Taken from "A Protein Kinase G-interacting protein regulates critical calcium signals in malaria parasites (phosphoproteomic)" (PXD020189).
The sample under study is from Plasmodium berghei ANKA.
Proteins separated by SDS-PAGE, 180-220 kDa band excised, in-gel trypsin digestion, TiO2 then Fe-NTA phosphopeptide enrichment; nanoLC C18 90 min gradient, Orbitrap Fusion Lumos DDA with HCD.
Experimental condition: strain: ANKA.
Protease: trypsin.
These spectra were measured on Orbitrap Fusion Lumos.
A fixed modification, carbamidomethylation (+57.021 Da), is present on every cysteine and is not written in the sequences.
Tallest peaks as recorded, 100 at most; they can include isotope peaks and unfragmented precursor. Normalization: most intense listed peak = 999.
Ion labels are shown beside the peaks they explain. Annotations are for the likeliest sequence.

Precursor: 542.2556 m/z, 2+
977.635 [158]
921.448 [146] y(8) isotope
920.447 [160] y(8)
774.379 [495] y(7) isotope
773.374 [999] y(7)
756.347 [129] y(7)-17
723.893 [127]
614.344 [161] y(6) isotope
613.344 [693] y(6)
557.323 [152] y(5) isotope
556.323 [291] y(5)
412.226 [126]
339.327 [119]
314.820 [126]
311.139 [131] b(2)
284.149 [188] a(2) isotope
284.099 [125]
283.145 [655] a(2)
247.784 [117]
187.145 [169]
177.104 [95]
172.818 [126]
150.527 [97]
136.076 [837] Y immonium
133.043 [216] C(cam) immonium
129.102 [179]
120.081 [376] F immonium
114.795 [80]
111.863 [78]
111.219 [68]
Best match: YFCGPNAVR (confidence 99%)
Theoretical neutral mass: 1082.4967 Da
Intensity explained: 76%
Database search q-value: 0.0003
Protein: DNA repair protein rhp16, putative (PBANKA_1463700, A0A509AWK1)
Position in protein: 484-492
Protein's organism: Plasmodium berghei
Order not shown by the fragments: P5-R9